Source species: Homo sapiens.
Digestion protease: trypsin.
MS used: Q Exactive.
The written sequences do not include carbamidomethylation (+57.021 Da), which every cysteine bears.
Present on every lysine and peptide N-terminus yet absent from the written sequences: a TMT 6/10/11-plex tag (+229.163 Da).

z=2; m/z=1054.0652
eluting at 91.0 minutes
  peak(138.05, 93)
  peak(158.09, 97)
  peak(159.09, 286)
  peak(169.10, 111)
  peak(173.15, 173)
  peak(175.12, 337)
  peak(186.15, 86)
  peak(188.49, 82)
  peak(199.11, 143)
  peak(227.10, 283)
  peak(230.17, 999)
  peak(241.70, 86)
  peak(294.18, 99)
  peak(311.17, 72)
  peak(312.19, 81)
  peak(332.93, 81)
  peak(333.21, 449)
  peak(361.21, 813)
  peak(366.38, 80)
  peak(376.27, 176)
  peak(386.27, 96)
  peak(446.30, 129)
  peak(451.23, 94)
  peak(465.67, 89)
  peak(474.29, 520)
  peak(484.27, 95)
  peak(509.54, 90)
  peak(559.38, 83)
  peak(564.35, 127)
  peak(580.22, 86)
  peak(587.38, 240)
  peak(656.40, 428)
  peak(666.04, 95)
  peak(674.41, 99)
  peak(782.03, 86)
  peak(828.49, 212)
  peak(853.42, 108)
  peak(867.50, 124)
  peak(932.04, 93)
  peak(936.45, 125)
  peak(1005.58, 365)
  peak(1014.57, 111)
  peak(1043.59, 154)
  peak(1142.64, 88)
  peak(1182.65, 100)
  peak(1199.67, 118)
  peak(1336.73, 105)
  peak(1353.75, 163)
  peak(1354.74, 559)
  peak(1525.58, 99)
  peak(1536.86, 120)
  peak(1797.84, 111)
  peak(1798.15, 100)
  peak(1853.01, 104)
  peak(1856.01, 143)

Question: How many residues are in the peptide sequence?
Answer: Peptide length = 18 residues.

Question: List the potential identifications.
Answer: MLLS[+79.9663]PGGVSQPLTASLAR [almost certain, 99%]

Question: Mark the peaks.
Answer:
y1 +R 175.12
y8 828.49
y10 +SQ 1043.59
y11 +V 1142.64
y12 +G 1199.67
y14 +PG 1353.75
b1 +M 361.21
b2 +L 474.29
b3 +L 587.38
y1-NH3 158.09
y12-NH3 1182.65
y14-NH3 1336.73
b4-H3PO4 656.40
b7-H3PO4 867.50
a1 333.21
a2 446.30
a3 559.38
int PLT-H2O 294.18
int PGGV 311.17
int PLT 312.19
whole tag 230.17

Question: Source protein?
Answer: Coiled-coil domain-containing protein 137 (CCDC137, Q6PK04), residues 230 to 247.

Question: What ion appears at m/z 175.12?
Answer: The peak at m/z 175.12 is the ion y1, which here means the last residue (R), charge 1+.